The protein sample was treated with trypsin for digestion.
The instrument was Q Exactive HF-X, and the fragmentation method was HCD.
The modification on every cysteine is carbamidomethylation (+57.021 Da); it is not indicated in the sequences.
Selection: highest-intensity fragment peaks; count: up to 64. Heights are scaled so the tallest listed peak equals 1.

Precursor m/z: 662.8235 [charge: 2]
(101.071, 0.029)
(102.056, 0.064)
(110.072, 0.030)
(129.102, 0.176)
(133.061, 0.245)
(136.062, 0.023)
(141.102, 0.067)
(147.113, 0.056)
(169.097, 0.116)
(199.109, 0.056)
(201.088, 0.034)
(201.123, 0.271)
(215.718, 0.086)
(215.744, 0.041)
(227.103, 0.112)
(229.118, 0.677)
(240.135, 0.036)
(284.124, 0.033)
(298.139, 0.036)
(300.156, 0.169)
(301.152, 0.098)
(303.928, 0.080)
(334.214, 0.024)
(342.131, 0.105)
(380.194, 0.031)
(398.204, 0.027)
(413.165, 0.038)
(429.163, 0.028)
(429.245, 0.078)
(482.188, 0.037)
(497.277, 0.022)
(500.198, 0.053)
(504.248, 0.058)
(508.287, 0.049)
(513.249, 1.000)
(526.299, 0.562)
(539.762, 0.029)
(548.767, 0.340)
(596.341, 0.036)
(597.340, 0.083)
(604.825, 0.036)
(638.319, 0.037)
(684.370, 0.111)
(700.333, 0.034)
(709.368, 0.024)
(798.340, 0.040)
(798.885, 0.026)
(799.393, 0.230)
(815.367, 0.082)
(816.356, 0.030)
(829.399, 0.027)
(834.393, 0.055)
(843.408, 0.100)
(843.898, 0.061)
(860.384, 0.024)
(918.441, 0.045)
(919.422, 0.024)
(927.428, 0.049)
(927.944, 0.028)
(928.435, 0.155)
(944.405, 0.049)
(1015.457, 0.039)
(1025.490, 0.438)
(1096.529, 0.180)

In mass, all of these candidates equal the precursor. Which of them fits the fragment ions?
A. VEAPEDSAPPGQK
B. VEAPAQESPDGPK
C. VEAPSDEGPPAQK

Answer: A (VEAPEDSAPPGQK). Matched b and y ions per candidate: 13 for A, 8 for B and 9 for C.

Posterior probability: 99%
Peak labels: 101.071 [imm Q] | 102.056 [imm E] | 129.102 [y1-H2O] | 141.102 [int(AP-CO)] | 147.113 [y1] | 169.097 [int(AP)] | 199.109 [int(PE-CO)] | 201.088 [int(EA)] | 201.123 [a2] | 227.103 [int(PE)] | 229.118 [b2] | 298.139 [int(EAP)] | 300.156 [b3] | 342.131 [int(PED)] | 380.194 [int(PPGQ)] | 413.165 [int(APED)] | 429.163 [int(PEDS)] | 429.245 [y4] | 500.198 [int(PEDSA)] | 504.248 [y10-H2O^2+] | 513.249 [y10^2+] | 526.299 [y5] | 539.762 [y11-H2O^2+] | 548.767 [y11^2+] | 597.340 [y6] | 684.370 [y7] | 799.393 [y8] | 928.435 [y9] | 1025.490 [y10] | 1096.529 [y11]